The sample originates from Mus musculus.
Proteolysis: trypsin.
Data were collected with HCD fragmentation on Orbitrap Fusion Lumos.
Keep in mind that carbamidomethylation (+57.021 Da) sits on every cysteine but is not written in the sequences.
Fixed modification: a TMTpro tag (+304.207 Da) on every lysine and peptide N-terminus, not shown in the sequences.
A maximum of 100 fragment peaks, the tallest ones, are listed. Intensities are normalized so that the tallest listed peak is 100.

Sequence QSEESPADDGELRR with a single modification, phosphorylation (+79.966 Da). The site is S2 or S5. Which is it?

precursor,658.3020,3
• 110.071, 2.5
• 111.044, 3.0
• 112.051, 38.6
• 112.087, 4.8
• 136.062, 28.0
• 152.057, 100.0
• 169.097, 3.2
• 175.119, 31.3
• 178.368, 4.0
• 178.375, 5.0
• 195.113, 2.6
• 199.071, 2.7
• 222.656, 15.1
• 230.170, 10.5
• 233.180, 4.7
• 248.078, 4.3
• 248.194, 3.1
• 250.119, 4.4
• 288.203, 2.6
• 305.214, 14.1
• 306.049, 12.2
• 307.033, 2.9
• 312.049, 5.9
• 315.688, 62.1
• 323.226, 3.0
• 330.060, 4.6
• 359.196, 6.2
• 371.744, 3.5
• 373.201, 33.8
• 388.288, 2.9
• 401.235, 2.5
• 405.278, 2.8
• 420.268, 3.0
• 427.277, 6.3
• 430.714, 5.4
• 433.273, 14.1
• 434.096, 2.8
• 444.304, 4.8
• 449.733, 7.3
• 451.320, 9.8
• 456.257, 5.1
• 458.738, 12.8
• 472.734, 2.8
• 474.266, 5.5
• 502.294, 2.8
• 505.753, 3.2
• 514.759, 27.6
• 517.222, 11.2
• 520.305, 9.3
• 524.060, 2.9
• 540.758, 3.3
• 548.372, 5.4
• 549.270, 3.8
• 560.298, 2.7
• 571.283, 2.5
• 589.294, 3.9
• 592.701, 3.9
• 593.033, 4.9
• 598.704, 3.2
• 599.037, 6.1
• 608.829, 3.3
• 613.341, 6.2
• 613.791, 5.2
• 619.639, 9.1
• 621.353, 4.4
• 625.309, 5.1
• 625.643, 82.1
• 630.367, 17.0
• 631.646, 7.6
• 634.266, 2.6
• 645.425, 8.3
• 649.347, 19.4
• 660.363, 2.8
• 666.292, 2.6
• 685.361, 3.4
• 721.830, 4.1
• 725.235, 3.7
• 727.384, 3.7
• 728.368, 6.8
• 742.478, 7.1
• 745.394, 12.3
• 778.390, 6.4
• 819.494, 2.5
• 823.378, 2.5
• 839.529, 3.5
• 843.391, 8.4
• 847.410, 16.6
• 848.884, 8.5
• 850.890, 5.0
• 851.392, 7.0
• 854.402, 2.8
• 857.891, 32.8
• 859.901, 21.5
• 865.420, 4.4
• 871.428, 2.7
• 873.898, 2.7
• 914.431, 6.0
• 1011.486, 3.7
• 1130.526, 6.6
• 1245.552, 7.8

Site: S5. Peptide: QSEES[+79.9663]PADDGELRR. ion(s): b2 at 520.305, b3 at 649.347 and b4 at 778.390 | fits: S5 | does not fit: S2.

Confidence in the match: very high, 99%
Identified fragments: {"175.119": "y1", "444.304": "y3", "222.656": "y3 2+", "630.367": "y5", "315.688": "y5 2+", "745.394": "y6", "373.201": "y6 2+", "430.714": "y7 2+", "514.759": "y9 2+", "433.273": "b1", "520.305": "b2", "649.347": "b3", "778.390": "b4", "427.277": "y3-NH3", "613.341": "y5-NH3", "727.384": "y6-H2O", "728.368": "y6-NH3", "843.391": "y7-NH3", "914.431": "y8-NH3", "1011.486": "y9-NH3", "505.753": "y9-H2O 2+", "549.270": "y10-H3PO4 2+", "613.791": "y11-H3PO4 2+", "721.830": "y13-H3PO4 2+", "502.294": "b2-H2O", "847.410": "b5-H3PO4", "1130.526": "b8-H3PO4", "1245.552": "b9-H3PO4", "405.278": "a1", "621.353": "a3", "625.643": "parent-H3PO4 3+", "169.097": "internal PA", "456.257": "internal GELR", "112.087": "Imm-R-NH3", "305.214": "whole tag"}